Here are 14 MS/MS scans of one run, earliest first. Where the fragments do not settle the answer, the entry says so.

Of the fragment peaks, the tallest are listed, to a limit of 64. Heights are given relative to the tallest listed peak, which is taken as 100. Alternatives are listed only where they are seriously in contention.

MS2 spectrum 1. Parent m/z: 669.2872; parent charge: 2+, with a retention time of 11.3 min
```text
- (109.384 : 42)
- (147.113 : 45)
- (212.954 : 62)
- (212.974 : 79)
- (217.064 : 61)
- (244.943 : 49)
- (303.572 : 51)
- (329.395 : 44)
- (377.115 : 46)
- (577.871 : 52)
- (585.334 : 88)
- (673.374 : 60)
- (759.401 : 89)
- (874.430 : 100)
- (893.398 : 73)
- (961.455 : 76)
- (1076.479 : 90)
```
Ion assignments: 874.43 y(10) | 1076.48 y(12) | 759.40 y(9) | 585.33 y(7) | 961.46 y(11) | 377.12 b(3) | 147.11 y(1)
Best hit: M(ox)NDSN(deam)SSGAGGPVK
Confidence: 90%
Next best: none

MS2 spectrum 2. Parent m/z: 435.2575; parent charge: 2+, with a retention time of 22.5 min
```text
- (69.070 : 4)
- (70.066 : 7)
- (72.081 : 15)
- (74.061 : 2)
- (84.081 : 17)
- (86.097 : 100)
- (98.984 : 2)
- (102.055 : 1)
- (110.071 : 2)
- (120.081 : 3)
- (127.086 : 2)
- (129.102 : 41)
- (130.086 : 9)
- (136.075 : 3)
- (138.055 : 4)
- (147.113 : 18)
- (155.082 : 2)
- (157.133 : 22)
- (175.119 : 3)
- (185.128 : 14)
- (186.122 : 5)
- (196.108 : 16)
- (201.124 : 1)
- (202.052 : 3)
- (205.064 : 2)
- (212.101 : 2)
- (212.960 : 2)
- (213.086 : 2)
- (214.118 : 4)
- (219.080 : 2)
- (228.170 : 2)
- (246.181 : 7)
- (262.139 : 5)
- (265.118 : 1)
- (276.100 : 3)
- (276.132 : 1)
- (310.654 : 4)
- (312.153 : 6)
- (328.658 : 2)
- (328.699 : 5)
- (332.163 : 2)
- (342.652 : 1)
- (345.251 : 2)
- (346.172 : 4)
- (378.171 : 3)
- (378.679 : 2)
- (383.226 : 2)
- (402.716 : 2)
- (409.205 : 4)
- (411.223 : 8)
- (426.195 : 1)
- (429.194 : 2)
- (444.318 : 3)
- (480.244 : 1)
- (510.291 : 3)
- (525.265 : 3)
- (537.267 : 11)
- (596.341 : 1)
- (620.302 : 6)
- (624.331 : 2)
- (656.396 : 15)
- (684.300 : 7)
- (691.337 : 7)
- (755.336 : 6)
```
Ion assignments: 129.10 y(1)-H2O | 147.11 y(1) | 84.08 imm(K-NH3) | 196.11 b(2)-H2O | 656.40 y(6) | 72.08 imm(V) | 130.09 y(1)-NH3 | 411.22 int(PDVV) | 70.07 imm(P) | 246.18 y(2) | 312.15 int(PDV) | 328.70 y(6)^2 | 186.12 a(2) | 214.12 b(2) | 510.29 int(PDVVV) | 525.27 b(5) | 444.32 y(4) | 624.33 b(6) | 228.17 y(2)-H2O | 345.25 y(3) | 426.20 b(4) | 596.34 a(6)
Best hit: (fo)-GKPDVVVK
Confidence: 85%
Next best: none

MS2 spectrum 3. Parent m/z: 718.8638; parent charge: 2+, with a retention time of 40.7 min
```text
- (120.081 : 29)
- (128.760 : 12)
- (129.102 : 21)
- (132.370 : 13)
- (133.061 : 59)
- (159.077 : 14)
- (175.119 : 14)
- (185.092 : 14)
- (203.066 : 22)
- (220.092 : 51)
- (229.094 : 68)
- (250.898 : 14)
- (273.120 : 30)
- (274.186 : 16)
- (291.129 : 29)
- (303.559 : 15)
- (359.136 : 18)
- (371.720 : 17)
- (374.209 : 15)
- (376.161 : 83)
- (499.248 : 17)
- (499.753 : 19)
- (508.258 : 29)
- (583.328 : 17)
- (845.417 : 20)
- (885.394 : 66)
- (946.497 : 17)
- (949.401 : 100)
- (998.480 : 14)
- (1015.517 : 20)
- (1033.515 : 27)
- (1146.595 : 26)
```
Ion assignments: 133.06 y(1) | 220.09 y(2) | 273.12 y(3)-H2O | 291.13 y(3) | 508.26 b(10)-H2O^2 | 1033.52 b(10) | 1146.60 b(11) | 203.07 y(2)-NH3
Best hit: KQDATSTITSIASN
Confidence: 90%
Next best: none

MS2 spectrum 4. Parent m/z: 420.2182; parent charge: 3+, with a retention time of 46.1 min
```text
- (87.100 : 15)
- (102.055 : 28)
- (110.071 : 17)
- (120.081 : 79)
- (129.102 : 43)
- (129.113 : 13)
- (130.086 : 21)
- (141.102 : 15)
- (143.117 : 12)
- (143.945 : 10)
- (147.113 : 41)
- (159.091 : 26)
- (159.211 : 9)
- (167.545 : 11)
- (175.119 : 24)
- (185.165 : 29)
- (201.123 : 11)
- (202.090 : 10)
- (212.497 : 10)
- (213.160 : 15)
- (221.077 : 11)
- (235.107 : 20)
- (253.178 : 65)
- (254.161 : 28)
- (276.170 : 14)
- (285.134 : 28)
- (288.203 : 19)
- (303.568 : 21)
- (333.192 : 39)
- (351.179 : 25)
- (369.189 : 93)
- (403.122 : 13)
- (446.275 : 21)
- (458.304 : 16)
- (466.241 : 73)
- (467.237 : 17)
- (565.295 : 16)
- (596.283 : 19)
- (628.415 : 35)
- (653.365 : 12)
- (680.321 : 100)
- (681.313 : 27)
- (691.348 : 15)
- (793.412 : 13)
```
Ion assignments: 680.32 y(5) | 369.19 b(3) | 466.24 b(4) | 129.10 y(1)-H2O | 147.11 y(1) | 254.16 b(2) | 159.09 imm(W) | 351.18 b(3)-H2O | 130.09 y(1)-NH3 | 565.30 y(4) | 793.41 y(6) | 129.11 a(1)
Best hit: RPDPIDW(diox)SLK
Confidence: 85%
Next best: none

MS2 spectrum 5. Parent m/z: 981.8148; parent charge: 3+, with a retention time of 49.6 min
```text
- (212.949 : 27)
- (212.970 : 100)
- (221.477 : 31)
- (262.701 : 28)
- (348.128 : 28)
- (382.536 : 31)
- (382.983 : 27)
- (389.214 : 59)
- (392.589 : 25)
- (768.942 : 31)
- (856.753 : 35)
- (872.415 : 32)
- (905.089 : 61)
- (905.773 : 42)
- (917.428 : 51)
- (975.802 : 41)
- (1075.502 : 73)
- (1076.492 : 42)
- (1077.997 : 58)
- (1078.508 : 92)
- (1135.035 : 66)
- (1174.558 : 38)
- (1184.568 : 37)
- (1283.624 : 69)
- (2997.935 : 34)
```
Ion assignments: 1078.51 y(20)^2 isotope | 1075.50 y(10) | 1283.62 y(24)^2 | 1135.04 y(21)^2 | 389.21 y(3) | 1078.00 y(20)^2 | 975.80 precursor-NH3^3 | 1174.56 y(11) | 1184.57 b(22)^2
Best hit: KTFPTVNPSTGDVIC(pam)HVAEGDKADVDR at M+1
Confidence: 90%
Next best: none

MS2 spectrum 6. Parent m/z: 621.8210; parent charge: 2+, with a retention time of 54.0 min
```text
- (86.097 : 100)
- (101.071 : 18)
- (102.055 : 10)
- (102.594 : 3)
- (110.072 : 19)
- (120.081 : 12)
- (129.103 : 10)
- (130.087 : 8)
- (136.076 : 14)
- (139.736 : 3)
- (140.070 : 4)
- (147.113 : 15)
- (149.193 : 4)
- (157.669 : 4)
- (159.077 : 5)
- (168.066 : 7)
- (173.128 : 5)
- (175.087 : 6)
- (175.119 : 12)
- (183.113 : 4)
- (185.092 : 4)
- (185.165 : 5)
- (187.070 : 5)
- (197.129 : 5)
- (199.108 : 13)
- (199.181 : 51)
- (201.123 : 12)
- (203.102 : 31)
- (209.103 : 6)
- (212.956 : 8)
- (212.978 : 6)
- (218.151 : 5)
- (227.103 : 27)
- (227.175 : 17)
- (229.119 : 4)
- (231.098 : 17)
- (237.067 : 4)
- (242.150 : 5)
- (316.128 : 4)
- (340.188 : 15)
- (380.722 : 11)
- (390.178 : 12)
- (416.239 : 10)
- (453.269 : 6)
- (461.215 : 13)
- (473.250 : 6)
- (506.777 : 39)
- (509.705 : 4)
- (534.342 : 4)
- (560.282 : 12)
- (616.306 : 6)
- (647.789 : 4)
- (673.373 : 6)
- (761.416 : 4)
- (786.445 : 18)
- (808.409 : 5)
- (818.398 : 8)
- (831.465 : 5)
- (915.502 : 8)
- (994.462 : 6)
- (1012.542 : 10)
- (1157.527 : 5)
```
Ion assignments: 86.10 imm(L/I) | 199.18 int(LL-CO) | 506.78 y(9)^2 | 203.10 a(2) | 227.10 int(EP) | 110.07 imm(H) | 786.45 y(7) | 231.10 b(2) | 227.18 int(LL) | 340.19 int(PEL) | 136.08 imm(Y) | 461.22 y(4) | 199.11 int(EP-CO) | 560.28 y(5) | 390.18 y(3) | 102.06 imm(E) | 1012.54 y(9) | 915.50 y(8) | 673.37 y(6) | 453.27 int(PELL) | 209.10 int(AH)
Best hit: TEPELLVAHAY
Confidence: 99%
Next best: none

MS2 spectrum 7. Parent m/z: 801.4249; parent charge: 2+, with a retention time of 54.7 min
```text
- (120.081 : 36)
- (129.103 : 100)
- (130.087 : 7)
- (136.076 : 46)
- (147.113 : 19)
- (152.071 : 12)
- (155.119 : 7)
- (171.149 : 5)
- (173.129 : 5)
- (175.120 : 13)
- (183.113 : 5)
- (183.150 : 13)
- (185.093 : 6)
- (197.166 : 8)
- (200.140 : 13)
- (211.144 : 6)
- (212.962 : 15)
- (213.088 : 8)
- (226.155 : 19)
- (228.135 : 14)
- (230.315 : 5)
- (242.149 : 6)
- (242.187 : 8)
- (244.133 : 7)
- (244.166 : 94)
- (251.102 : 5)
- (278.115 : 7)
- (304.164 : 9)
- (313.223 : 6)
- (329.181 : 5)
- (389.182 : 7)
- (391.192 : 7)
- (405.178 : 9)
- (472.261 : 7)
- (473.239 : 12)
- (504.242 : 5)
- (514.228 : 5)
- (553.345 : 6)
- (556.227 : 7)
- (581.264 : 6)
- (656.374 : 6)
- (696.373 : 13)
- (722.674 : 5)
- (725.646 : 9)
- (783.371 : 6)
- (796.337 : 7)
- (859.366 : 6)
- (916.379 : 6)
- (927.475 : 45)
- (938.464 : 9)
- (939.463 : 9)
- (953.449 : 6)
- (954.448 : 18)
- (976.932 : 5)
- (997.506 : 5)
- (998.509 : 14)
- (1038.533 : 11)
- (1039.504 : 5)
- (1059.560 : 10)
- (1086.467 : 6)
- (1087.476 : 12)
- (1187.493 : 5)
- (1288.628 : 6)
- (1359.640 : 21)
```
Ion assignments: 129.10 y(1)-H2O | 244.17 y(2) | 136.08 imm(Y) | 120.08 imm(F) | 1359.64 y(12) | 147.11 y(1) | 226.16 y(2)-H2O | 696.37 y(6) | 473.24 b(9)-NH3^2 | 1038.53 y(9) | 242.19 b(2) | 130.09 y(1)-NH3 | 1288.63 y(11) | 313.22 b(3)
Best hit: KIASYNIDGTFFPK at M+1
Confidence: 85%
Next best: none

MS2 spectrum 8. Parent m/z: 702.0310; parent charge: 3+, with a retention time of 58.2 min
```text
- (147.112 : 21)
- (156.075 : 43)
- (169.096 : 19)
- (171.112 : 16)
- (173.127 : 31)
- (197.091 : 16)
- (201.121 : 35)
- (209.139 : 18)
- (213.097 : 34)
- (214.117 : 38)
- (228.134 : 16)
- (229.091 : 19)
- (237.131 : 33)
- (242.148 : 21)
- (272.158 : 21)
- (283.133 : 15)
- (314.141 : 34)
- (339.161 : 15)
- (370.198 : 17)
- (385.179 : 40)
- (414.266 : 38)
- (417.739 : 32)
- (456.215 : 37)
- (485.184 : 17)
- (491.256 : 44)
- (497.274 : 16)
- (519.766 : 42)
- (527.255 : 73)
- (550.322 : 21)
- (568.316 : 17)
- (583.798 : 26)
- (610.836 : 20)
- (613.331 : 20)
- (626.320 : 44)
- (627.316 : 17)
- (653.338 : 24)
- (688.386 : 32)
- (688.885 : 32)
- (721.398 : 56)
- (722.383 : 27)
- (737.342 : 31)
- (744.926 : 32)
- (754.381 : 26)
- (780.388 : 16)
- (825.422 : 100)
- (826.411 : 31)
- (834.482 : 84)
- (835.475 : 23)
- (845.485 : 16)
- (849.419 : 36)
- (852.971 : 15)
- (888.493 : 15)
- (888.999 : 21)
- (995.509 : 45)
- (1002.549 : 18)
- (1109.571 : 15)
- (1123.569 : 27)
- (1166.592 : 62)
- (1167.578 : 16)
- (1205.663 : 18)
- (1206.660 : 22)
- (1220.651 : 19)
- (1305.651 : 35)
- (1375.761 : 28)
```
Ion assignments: 825.42 y(9) | 834.48 b(9) | 527.26 y(6) | 1166.59 b(13) | 721.40 b(8) | 995.51 y(11) | 491.26 b(10)^2 | 626.32 y(7) | 156.08 y(1) | 519.77 b(11)^2 | 385.18 y(4) | 214.12 int(AAA) | 456.22 y(5) | 201.12 int(VT) | 213.10 y(2) | 314.14 y(3) | 237.13 b(2) | 417.74 b(9)^2 | 173.13 int(VT-CO) | 737.34 y(8)-NH3 | 1123.57 y(13) | 754.38 y(8) | 583.80 b(13)^2 | 242.15 int(AGI) | 550.32 b(5) | 209.14 a(2) | 228.13 int(QV) | 171.11 int(IG) | 1109.57 b(12)
Best hit: HVTVIGGGLM(ox)GAGIAQVAAATGH
Confidence: 90%
Next best: none

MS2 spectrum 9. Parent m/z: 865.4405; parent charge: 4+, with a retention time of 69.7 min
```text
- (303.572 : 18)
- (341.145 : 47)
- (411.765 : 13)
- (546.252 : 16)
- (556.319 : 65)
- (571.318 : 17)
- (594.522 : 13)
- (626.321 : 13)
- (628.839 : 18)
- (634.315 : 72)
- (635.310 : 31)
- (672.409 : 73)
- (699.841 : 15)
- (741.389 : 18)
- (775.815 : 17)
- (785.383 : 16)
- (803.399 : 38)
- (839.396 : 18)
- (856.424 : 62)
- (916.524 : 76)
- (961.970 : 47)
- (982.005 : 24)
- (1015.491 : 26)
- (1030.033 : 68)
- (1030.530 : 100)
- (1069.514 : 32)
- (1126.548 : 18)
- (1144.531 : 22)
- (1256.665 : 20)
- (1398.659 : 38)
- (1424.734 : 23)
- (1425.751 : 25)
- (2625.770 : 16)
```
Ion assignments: 1030.53 y(19)^2 isotope | 916.52 y(8) | 672.41 y(6) | 634.32 b(12)^2 | 1030.03 y(19)^2 | 856.42 b(8) | 341.15 int(PDQ) | 1398.66 b(13) | 1424.73 y(13) | 1256.67 y(11) | 839.40 b(8)-NH3 | 741.39 b(7) | 628.84 y(11)^2 | 699.84 b(13)^2
Best hit: AANKENLDPSNLMPPPNQTPAPDQPFPLSTVR at M+2
Confidence: 75%
Next best: AANKENLDPSNLMPPPN(deam)QTPAPDQPFPLSTVR at M+1 [10%]

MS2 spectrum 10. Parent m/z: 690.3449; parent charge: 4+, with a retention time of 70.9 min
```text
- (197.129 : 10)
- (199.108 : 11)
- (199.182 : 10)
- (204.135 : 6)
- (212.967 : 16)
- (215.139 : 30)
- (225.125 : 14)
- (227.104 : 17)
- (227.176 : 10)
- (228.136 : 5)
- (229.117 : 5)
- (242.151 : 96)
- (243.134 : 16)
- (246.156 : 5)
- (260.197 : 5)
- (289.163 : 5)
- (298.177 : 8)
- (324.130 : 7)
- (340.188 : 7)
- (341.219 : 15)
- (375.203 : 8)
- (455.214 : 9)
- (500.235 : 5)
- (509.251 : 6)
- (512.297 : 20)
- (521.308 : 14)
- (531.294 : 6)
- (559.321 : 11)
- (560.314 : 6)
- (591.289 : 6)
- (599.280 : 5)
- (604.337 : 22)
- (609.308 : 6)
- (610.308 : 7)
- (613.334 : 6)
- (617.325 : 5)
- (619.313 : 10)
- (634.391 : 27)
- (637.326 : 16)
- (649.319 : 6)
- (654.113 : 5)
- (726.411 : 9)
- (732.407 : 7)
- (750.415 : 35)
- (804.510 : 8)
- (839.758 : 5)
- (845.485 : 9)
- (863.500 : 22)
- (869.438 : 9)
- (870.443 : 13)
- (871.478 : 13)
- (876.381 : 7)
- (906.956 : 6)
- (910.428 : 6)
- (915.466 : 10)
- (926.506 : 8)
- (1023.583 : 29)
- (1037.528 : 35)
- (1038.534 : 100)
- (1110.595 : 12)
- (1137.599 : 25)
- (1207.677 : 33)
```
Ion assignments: 215.14 a(2) | 634.39 y(5) | 243.13 b(2) | 225.13 b(2)-H2O | 521.31 y(4) | 915.47 y(17)^2 | 804.51 y(7) | 340.19 b(3) | 204.14 y(3)^2 | 910.43 b(9)-H2O | 906.96 y(17)-NH3^2 | 260.20 y(2)
Best hit: IEPELDGSSPVTSHDSSTNGLINFIK at M+1
Confidence: 85%
Next best: none

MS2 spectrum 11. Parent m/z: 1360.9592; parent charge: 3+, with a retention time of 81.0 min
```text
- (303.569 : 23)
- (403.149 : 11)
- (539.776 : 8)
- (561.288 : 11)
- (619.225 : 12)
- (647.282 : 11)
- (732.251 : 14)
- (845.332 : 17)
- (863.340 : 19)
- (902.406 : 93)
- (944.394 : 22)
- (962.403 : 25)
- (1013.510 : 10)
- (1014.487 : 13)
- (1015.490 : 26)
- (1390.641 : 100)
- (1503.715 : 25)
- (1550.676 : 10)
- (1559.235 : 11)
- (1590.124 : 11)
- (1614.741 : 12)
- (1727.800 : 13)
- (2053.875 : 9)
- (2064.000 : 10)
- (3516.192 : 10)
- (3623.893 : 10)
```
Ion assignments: 1390.64 y(12) | 902.41 y(8) | 1015.49 y(9) | 962.40 b(9) | 1503.72 y(13) | 944.39 b(9)-H2O | 863.34 b(8) | 845.33 b(8)-H2O | 732.25 b(7)-H2O | 619.23 b(6) | 1614.74 y(14)-H2O | 1559.24 y(27)^2 | 561.29 y(5) | 1550.68 b(14)
Best hit: SESGEEMLVPFQDTPVEVEQNTELPDYLPEDESPTK at M+2
Confidence: 90%
Next best: none

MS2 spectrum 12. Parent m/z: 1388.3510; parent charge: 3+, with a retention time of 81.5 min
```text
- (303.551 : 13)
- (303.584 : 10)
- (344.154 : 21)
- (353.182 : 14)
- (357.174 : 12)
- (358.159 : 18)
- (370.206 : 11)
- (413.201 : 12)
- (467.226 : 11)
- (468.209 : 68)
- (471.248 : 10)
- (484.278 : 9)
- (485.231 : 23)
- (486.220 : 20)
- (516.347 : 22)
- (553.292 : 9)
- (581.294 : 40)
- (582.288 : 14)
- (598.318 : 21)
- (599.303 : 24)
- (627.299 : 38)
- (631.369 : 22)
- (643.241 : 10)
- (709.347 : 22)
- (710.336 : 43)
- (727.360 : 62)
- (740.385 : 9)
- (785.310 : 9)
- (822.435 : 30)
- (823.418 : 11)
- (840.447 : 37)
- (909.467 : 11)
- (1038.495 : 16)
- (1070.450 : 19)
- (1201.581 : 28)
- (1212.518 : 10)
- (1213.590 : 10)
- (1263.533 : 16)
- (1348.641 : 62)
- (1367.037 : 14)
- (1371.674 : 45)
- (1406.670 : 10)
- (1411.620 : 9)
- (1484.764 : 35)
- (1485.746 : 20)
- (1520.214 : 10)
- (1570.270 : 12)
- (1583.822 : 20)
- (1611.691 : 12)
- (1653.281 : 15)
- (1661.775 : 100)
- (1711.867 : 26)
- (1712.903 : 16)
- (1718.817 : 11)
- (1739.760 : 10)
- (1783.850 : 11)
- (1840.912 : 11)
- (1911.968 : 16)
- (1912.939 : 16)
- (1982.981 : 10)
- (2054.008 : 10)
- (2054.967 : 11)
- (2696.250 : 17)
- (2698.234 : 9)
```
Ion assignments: 1661.78 y(31)^2 | 468.21 b(4)-NH3 | 727.36 b(6) | 1348.64 y(25)^2 | 1371.67 y(11) | 710.34 b(6)-NH3 | 581.29 b(5)-NH3 | 627.30 int(PSVEVD) | 840.45 b(7) | 1484.76 y(12) | 822.44 b(7)-H2O | 1201.58 y(9) | 1711.87 y(15) | 485.23 b(4) | 631.37 y(5) | 709.35 b(6)-H2O | 516.35 y(4) | 598.32 b(5) | 486.22 int(QDLE) | 1583.82 y(13) | 358.16 int(DLE) | 2696.25 y(25) | 1038.50 y(8) | 1911.97 y(17) | 1653.28 y(31)-NH3^2 | 353.18 b(3)-NH3 | 357.17 int(IQD) | 413.20 int(PSVE) | 467.23 b(4)-H2O | 370.21 b(3) | 1840.91 y(16) | 909.47 y(7) | 823.42 b(7)-NH3 | 2054.01 y(19) | 1982.98 y(18) | 1520.21 y(28)^2
Best hit: QIQDLEIPSVEVDPC(pam)GDAQAAAEGAVLGLYEYDDLKQK at M+1
Confidence: 99%
Next best: none

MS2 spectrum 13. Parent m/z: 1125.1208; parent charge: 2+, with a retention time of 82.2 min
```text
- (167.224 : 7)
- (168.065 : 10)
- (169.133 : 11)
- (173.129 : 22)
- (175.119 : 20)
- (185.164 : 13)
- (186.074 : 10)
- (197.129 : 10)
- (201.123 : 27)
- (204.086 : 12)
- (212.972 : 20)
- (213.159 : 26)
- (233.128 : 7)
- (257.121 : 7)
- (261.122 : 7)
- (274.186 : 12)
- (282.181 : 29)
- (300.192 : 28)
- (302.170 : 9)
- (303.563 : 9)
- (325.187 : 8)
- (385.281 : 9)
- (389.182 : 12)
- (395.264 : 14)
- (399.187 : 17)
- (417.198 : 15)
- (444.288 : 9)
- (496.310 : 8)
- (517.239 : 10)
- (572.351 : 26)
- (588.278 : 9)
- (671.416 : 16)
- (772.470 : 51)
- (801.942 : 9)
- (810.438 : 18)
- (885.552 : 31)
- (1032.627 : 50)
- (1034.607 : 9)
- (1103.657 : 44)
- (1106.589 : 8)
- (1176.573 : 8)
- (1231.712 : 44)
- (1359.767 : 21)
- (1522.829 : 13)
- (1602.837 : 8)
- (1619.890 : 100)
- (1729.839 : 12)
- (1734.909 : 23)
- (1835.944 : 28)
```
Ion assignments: 1619.89 y(14) | 772.47 y(7) | 1032.63 y(9) | 1231.71 y(11) | 1103.66 y(10) | 885.55 y(8) | 282.18 b(3)-H2O | 1835.94 y(16) | 300.19 b(3) | 201.12 int(SI) | 213.16 b(2) | 572.35 y(5) | 1734.91 y(15) | 173.13 int(SI-CO) | 1359.77 y(12) | 175.12 y(1) | 810.44 y(14)^2 | 671.42 y(6) | 417.20 int(SITD) | 395.26 b(4)-H2O | 185.16 a(2) | 1522.83 y(13) | 274.19 y(2) | 389.18 int(PYQ) | 517.24 int(PYQQ) | 588.28 int(PYQQA) | 444.29 y(4) | 801.94 y(14)-NH3^2 | 302.17 int(SIT) | 1602.84 y(14)-NH3 | 496.31 b(5)-H2O | 261.12 int(PY) | 233.13 int(PY-CO)
Best hit: LVSITDPYQQAFLTVQAVVR at M+1
Confidence: 99%
Next best: none

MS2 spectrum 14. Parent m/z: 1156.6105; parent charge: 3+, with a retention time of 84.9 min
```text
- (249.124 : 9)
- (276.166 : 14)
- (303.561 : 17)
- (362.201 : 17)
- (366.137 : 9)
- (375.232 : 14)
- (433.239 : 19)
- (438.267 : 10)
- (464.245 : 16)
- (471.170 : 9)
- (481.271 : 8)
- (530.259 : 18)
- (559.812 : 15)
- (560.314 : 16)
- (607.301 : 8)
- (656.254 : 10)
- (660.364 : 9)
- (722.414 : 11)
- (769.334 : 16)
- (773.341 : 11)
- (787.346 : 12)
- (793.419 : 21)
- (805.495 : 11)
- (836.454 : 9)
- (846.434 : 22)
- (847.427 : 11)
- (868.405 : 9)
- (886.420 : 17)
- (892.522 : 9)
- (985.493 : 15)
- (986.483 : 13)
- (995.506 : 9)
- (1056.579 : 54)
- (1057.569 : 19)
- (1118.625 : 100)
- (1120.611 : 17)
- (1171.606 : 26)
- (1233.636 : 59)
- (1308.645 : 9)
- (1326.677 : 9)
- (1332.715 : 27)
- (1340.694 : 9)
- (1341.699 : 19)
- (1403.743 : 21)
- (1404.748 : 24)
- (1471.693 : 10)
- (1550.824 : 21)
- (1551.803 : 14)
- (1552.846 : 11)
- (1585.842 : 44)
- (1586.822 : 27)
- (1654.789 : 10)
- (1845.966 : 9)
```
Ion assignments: 1056.58 y(9) | 1585.84 y(14) | 1171.61 y(10) | 846.43 y(7) | 793.42 y(14)^2 | 433.24 y(4) | 1341.70 y(12) | 530.26 int(PFGID) | 362.20 y(3) | 464.25 b(5)-NH3 | 722.41 b(7) | 438.27 int(PVLQ) | 836.45 b(8) | 660.36 y(6) | 1845.97 y(16) | 481.27 b(5)
Best hit: GNPVLQLNPAVTGVFGGPYPFGIDPIWNIATNK at M+1
Confidence: 90%
Next best: none

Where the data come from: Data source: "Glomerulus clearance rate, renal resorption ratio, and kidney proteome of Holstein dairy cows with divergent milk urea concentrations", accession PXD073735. Source organism: Bos taurus. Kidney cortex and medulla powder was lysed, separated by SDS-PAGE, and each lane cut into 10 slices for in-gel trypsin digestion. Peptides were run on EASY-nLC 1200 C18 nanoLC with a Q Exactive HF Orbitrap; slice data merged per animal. Recorded for this sample: strain: German Holstein; material: kidney cortex and medulla; medium: total mixed ration, 15% crude protein. Proteins were cut into peptides with trypsin. Measured on Q Exactive HF.